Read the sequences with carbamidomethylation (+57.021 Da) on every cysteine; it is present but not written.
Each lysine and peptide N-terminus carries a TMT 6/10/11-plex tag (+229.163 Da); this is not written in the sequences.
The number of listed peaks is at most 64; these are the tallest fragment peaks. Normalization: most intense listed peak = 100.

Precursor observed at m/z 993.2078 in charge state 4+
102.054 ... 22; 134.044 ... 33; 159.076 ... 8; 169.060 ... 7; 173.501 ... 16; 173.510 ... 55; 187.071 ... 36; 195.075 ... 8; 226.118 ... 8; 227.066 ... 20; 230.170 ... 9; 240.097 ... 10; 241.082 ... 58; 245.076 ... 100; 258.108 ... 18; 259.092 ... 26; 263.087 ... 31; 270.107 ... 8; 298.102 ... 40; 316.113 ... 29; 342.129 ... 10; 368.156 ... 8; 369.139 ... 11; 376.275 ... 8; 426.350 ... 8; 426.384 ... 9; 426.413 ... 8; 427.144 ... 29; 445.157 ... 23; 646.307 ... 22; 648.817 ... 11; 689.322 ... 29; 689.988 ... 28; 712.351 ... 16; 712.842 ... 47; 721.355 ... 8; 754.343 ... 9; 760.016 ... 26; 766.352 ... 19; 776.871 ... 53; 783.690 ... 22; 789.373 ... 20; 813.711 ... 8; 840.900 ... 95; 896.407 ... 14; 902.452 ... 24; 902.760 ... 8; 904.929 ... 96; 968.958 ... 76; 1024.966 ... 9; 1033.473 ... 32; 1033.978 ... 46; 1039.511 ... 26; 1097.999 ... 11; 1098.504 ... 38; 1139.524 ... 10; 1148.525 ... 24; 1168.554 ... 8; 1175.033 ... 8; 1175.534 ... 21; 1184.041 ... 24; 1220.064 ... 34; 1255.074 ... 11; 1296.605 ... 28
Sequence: AACEQLHQ(deam)QQQQQQEETAAATLLLQGEEEGEED
Match confidence: 75%
Lower-ranked matches: AACEQLHQQ(deam)QQQQQEETAAATLLLQGEEEGEED (15%)
The fragments leave the site open.
Measured neutral mass: 3968.802 Da
Peaks accounted for (first sequence):
mz,ion
102.054,imm E
134.044,y(1)+
159.076,int. GE-CO
169.060,int. GE-H2O
187.071,int. GE
230.170,cleaved tag
240.097,int. EQ-H2O
241.082,int. EE-H2O
245.076,y(2)-H2O+
258.108,int. EQ
259.092,int. EE
263.087,y(2)+
298.102,int. GEE-H2O
316.113,int. GEE
445.157,int. GEEE
648.817,b(9)++
712.842,b(10)++
776.871,b(11)++
789.373,b(5)+
840.900,b(12)++
896.407,b(13)-NH3++
902.452,b(6)+
904.929,b(13)++
968.958,b(14)++
1024.966,b(15)-NH3++
1033.473,b(15)++
1033.978,b(15)++ isotope
1039.511,b(7)+
1097.999,b(16)++
1139.524,b(17)-H2O++
1148.525,b(17)++
1168.554,b(8)+
1175.033,b(18)-H2O++
1175.534,b(18)-NH3++
1184.041,b(18)++
1255.074,b(20)++
1296.605,b(9)+

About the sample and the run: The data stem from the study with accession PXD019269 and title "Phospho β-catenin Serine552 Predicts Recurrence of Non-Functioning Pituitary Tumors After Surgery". The sample originates from Homo sapiens. Experimental condition: material: pituitary tumour tissue; clinical group: non-functioning pituitary tumour; extract: TiO2 phosphopeptide enrichment; tmt channels: non-invasive/non-recurrent (126), invasive (127, 129), recurrent (130); fraction: bRPLC fraction 2. Proteolytic enzyme: trypsin. Acquisition details: instrument LTQ Orbitrap, fragmentation HCD.